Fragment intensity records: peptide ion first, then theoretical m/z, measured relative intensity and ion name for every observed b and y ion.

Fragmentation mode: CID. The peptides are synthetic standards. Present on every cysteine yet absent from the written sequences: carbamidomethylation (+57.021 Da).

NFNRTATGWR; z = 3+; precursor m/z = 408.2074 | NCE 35
175.119	5	y1
209.614	1	y3^2
260.137	21	y4^2
262.119	33	b2
266.635	3	b4^2
295.656	1	y5^2
317.159	8	b5^2
346.180	1	y6^2
352.677	46	b6^2
361.198	5	y2
376.162	8	b3
418.220	26	y3
424.230	5	y7^2
431.712	2	b8^2
481.252	100	y8^2
519.267	69	y4
524.752	1	b9^2
532.263	2	b4
554.786	25	y9^2
590.305	5	y5
633.310	2	b5
691.352	1	y6
704.347	6	b6

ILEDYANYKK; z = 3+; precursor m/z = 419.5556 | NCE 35
227.175	11	b2
393.711	8	y6^2
451.224	6	y7^2
471.245	1	b4
515.746	100	y8^2
572.288	48	y9^2

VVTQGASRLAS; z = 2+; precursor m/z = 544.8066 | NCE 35
177.087	1	y2
199.144	2	b2
300.192	1	b3
400.225	15	b8^2
428.250	3	b4
446.272	15	y4
456.767	26	b9^2
485.272	1	b5
492.285	100	b10^2
533.304	2	y5
556.309	1	b6
604.341	2	y6
643.341	2	b7
661.363	8	y7
789.421	2	y8
799.442	6	b8
890.469	6	y9
912.526	10	b9

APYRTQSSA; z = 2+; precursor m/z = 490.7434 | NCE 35
169.097	6	b2
177.087	13	y2
264.119	11	y3
332.160	3	b3
359.188	7	b6^2
392.178	3	y4
402.704	13	b7^2
406.698	3	y7^2
446.220	66	b8^2
455.225	100	y8^2
589.309	5	b5
649.326	10	y6
717.368	37	b6
804.400	24	b7
812.390	26	y7
891.432	3	b8
909.442	2	y8

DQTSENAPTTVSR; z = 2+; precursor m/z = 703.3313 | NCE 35
244.093	9	b2
262.151	17	y2
345.140	6	b3
361.219	6	y3
432.173	3	b4
462.267	6	y4
561.215	5	b5
563.315	4	y5
581.789	11	y11^2
645.818	4	y12^2
660.367	100	y6
675.258	9	b6
731.405	26	y7
746.295	35	b7
845.448	33	y8
944.396	2	b9
974.490	16	y9
1045.443	3	b10
1061.522	21	y10
1144.512	16	b11
1162.570	19	y11
1231.544	3	b12

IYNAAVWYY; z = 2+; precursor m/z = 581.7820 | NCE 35
182.081	7	y1
345.145	10	y2
391.198	1	b3
462.235	4	b4
531.224	94	y3
533.272	16	b5
630.292	18	y4
632.340	100	b6
701.329	3	y5
772.366	2	y6
818.420	9	b7
981.483	21	b8

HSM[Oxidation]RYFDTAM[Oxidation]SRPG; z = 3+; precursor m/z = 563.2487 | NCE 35
173.092	7	y2
225.098	21	b2
346.153	7	b5^2
368.176	3	y7^2
416.225	21	y4
419.687	24	b6^2
425.690	3	y8^2
477.200	79	b7^2
499.224	83	y9^2
528.235	100	b4
634.298	17	y6
636.760	14	b10^2
658.806	14	y11^2
691.298	7	b5
732.324	100	y12^2
735.345	34	y7
758.327	34	b12^2
806.853	3	b13^2
838.366	3	b6
850.372	14	y8
953.393	10	b7
997.441	3	y9